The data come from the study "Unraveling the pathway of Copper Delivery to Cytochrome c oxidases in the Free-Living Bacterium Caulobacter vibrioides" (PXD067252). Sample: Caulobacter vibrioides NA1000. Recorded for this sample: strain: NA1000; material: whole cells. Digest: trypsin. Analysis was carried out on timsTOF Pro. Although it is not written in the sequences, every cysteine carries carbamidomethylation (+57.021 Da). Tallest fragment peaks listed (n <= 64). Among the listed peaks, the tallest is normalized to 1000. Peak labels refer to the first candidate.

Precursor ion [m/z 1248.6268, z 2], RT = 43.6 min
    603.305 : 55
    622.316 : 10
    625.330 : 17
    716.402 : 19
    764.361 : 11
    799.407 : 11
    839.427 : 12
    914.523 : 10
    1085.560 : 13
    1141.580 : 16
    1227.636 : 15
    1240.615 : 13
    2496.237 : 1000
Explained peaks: 603.305 y5, 716.402 y6 +I, 622.316 b6-H2O, 2496.237 precursor
ID: TPEQALSAAAQAMGQEPVIEADLR (confidence 60%)